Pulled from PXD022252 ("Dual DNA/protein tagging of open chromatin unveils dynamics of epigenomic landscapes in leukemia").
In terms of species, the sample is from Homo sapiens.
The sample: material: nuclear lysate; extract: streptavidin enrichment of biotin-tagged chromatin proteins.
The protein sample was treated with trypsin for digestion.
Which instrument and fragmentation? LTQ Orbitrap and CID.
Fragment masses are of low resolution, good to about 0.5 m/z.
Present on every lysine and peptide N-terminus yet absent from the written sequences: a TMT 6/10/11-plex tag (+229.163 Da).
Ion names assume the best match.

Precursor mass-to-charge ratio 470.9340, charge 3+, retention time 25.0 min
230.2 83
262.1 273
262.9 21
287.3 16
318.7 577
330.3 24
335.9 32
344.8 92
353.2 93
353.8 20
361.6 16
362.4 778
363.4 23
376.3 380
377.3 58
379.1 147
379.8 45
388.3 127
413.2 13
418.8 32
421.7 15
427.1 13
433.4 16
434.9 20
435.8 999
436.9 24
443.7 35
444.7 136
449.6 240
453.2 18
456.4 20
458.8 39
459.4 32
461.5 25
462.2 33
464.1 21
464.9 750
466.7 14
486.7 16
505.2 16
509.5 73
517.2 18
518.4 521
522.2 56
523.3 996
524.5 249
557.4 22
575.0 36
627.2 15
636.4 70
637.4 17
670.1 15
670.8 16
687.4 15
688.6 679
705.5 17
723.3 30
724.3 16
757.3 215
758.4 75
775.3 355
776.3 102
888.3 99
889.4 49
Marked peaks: 376.3 y(1), 523.3 y(2), 262.1 y(2)^2+, 636.4 y(3), 318.7 y(3)^2+, 723.3 y(4), 362.4 y(4)^2+, 418.8 y(5)^2+, 462.2 y(6)^2+, 688.6 b(4), 344.8 b(4)^2+, 775.3 b(5), 388.3 b(5)^2+, 888.3 b(6), 444.7 b(6)^2+, 518.4 b(7)^2+, 353.2 y(4)-18^2+, 757.3 b(5)-18, 379.1 b(5)-18^2+, 435.8 b(6)-18^2+, 464.9 parent-18^3+, 377.3 y(1) 13C, 637.4 y(3) 13C, 724.3 y(4) 13C, 758.4 b(5)-18 13C, 776.3 b(5) 13C, 889.4 b(6) 13C
Peptide: EESISLM(+15.99)K (confidence 99%)
Formula: C55[13C]8H109N11[15N]2O20S | Calculated mass: 1409.7842 Da | Cleavages seen: 6 of 7 | Neutral mass: 1409.780 Da | Residues whose order the peaks leave open: E1-E2